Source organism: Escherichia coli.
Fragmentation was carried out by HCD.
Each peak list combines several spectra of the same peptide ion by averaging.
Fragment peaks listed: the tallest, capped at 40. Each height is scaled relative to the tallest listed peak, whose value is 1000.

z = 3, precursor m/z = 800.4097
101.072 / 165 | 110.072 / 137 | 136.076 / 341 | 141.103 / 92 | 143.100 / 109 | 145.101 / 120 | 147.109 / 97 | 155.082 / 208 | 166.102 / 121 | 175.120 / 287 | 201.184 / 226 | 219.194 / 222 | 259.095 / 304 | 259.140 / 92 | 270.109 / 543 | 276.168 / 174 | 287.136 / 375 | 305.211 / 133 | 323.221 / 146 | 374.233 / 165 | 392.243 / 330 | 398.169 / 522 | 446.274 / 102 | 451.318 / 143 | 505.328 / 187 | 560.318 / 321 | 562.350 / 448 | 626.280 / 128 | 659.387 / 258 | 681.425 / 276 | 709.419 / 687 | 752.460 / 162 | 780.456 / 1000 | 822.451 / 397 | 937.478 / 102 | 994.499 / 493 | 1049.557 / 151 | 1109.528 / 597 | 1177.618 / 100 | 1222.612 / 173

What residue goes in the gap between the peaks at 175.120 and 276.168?
The match is threonine (T): gap 101.048, residue mass 101.048.

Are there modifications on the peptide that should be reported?
Yes, modified as follows: an iTRAQ 8-plex tag on the N-terminus.

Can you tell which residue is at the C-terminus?
Arginine (R)

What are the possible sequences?
(+304.21)-SIGFAPGDQLDGDYVNAVTR
Confidence: high, 99%

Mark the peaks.
101.072 = imm Q | 136.076 = imm Y | 155.082 = internal-PG | 175.120 = y1 | 259.140 = y2-NH3 | 270.109 = internal-PGD | 276.168 = y2 | 305.211 = tag ion | 392.243 = b1 | 398.169 = internal-PGDQ | 446.274 = y4 | 505.328 = b2 | 560.318 = y5 | 562.350 = b3 | 626.280 = internal-PGDQLD | 659.387 = y6 | 681.425 = a4 | 709.419 = b4 | 752.460 = a5 | 780.456 = b5 | 822.451 = y7 | 937.478 = y8 | 994.499 = y9 | 1049.557 = b8 | 1109.528 = y10 | 1177.618 = b9 | 1222.612 = y11

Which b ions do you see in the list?
b1, b2, b3, b4, b5, b8 and b9.